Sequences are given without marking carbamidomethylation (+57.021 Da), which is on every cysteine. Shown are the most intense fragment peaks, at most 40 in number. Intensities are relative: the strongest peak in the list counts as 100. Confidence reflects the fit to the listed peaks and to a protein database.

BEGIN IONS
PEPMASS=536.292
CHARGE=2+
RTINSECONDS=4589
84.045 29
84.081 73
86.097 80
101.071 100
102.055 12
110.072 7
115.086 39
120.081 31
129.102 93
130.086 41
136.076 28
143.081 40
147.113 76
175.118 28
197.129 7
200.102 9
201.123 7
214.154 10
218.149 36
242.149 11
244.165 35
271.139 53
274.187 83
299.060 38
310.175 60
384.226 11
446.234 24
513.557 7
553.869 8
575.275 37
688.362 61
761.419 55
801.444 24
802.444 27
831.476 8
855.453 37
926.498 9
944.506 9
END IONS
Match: AAQLLEGDVR (0.99)
Mods: none
Molecular formula: C45H78N14O16
Matched intensity: 46%
Bond coverage: 7 of 9
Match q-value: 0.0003
Precursor neutral mass: 1070.569 Da
Assigned peaks: 84.05 immonium E-H2O, 86.10 immonium L/I, 101.07 immonium Q, 102.06 immonium E, 115.09 a2, 143.08 b2, 175.12 y1, 271.14 b3, 274.19 y2, 384.23 b4, 446.23 y4, 575.28 y5, 688.36 y6, 801.44 y7

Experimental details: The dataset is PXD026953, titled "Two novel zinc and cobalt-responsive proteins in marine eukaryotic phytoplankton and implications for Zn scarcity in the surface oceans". Protein cleavage by trypsin. Note that the instrument was Q Exactive.